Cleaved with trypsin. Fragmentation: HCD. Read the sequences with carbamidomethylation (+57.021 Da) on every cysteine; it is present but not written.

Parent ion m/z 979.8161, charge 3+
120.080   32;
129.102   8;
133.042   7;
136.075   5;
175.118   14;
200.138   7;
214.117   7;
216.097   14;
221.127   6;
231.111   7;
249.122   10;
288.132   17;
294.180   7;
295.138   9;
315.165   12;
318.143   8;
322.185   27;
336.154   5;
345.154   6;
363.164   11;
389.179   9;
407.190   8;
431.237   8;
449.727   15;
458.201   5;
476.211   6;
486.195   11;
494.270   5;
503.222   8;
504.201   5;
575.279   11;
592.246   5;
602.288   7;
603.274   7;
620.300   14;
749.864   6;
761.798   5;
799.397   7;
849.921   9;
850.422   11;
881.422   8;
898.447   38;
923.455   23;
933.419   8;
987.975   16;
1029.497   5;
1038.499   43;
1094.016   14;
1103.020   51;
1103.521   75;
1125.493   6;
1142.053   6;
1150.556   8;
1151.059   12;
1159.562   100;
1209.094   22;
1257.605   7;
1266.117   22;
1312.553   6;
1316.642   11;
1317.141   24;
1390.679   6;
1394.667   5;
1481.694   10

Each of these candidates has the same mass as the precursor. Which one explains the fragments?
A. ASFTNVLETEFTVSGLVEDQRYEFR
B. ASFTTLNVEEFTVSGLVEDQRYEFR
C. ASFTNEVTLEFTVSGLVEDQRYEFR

Answer A: ASFTNVLETEFTVSGLVEDQRYEFR.

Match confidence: 0.99
Marked peaks:
175.118,y1
322.185,y2
898.447,y6
449.727,y6^2+
749.864,y12^2+
799.397,y13^2+
849.921,y14^2+
923.455,y15^2+
987.975,y16^2+
1038.499,y17^2+
1103.020,y18^2+
1159.562,y19^2+
1209.094,y20^2+
1266.117,y21^2+
1316.642,y22^2+
407.190,b4
620.300,b6
881.422,y6-17
1125.493,y8-17
1394.667,y11-17
1481.694,y12-17
1029.497,y17-18^2+
1094.016,y18-18^2+
1150.556,y19-18^2+
1151.059,y19-17^2+
1257.605,y21-17^2+
288.132,b3-18
389.179,b4-18
503.222,b5-18
504.201,b5-17
602.288,b6-18
603.274,b6-17
214.117,NV internal
216.097,TN internal
221.127,FT-28 internal
231.111,FT-18 internal
249.122,FT internal
315.165,TNV internal
318.143,SFT-18 internal
336.154,SFT internal
345.154,FTN-18 internal
363.164,FTN internal
120.080,imm. F
136.075,imm. Y
850.422,y14^2+ M+1
1103.521,y18^2+ M+1
1317.141,y22^2+ M+1